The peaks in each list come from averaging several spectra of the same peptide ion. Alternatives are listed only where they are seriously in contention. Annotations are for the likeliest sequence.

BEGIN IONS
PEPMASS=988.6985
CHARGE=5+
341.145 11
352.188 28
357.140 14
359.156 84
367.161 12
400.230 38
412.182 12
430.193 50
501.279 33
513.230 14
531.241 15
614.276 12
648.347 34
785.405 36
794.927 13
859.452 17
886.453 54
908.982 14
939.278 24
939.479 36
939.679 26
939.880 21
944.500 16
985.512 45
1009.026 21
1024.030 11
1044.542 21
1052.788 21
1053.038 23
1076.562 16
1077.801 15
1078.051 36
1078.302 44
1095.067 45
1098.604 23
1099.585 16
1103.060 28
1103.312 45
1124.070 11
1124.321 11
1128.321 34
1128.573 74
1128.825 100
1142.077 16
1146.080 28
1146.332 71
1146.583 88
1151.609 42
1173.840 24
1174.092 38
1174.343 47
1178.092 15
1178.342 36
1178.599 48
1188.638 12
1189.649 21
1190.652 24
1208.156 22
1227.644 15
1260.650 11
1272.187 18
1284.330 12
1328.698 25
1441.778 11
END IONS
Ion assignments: y3+ (400.230), y4+ (501.279), y5+ (648.347), y6+ (785.405), y7+ (886.453), y9+ (1098.604), y10+ (1227.644), y11+ (1328.698), y12+ (1441.778), y13++ (794.927), y14++ (859.452), y15++ (908.982), y16++ (944.500), y17++ (1009.026), y18++ (1044.542), y19++ (1095.067), y20++ (1151.609), y21++ (1208.156), y22++ (1272.187), b3+ (359.156), b4+ (430.193), b5+ (531.241), b3-H2O+ (341.145), b4-H2O+ (412.182), b5-H2O+ (513.230), b6-H2O+ (614.276)
Proposed peptides: {"TEQATTTDELAFTRPYGEQEKQILTAEAVEFLTELVTHFTPQR": "99%"}
Matched intensity: 37%
From protein: Malate synthase A (aceB, P08997)
Position in protein: 2-44
Protein's organism: Escherichia coli

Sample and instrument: Source organism: Escherichia coli. These are HCD spectra.